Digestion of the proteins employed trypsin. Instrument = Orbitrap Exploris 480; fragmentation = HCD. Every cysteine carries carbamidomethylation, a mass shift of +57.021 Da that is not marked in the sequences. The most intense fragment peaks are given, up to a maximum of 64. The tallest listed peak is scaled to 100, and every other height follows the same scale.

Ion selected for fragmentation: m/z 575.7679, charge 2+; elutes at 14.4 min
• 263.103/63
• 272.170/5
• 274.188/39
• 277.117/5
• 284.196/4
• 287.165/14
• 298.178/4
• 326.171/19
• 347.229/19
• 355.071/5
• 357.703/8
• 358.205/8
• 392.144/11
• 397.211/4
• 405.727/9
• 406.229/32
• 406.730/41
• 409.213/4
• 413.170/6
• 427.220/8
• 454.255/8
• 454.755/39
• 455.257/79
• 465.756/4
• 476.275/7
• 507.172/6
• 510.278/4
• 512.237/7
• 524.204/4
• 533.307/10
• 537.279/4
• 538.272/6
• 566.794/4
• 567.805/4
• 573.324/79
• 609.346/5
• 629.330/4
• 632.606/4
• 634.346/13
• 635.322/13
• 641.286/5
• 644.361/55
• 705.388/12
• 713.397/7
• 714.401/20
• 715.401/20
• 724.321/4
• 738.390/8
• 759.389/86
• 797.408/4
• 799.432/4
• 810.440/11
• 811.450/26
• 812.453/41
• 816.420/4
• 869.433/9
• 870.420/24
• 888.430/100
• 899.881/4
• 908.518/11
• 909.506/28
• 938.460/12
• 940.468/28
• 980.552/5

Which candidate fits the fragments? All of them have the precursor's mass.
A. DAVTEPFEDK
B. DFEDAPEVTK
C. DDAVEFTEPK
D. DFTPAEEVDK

It's B: DFEDAPEVTK.

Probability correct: 0.99
Labelled peaks:
263.103  b2
277.117  int(FE)
287.165  y5 2+
326.171  int(PEV)
347.229  y3
392.144  b3
397.211  int(APEV)
413.170  int(EDAP)
427.220  int(PEVT)
476.275  y4
507.172  b4
573.324  y5
644.361  y6
759.389  y7
870.420  y8-H2O
888.430  y8